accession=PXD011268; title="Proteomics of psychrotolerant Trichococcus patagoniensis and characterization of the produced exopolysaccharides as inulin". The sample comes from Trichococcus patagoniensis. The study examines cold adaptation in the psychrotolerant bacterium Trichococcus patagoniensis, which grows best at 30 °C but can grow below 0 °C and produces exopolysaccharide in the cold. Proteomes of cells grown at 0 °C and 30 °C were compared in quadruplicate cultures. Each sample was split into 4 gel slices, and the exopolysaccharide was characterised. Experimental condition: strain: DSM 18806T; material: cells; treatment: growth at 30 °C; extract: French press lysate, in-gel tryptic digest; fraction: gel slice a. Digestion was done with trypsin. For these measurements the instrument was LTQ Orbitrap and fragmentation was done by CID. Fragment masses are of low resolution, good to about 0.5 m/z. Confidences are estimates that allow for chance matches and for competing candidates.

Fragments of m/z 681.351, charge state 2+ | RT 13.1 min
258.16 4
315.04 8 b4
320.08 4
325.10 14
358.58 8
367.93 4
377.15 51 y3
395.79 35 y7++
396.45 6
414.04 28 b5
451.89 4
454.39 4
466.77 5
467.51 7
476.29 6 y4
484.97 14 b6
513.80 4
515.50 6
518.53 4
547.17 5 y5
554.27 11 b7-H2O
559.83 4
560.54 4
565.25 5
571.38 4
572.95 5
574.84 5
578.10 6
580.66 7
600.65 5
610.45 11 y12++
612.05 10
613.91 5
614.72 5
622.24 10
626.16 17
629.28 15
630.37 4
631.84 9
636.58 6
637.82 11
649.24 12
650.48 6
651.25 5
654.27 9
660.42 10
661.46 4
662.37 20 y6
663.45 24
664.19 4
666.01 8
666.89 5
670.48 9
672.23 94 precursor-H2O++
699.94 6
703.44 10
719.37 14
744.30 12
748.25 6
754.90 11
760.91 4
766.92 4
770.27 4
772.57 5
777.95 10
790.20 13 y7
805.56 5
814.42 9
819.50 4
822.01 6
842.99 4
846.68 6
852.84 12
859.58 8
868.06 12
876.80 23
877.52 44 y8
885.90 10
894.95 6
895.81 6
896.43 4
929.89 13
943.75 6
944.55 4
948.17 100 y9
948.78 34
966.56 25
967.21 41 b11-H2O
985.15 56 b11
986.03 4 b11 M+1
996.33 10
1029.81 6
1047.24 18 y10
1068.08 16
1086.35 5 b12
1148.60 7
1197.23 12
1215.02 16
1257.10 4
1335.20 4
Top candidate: AAATVASQDAVTEK
ID confidence: 0.99
Competing matches: none close
Molecular formula: C56H96N16O23; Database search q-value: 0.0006; Organism: Trichococcus patagoniensis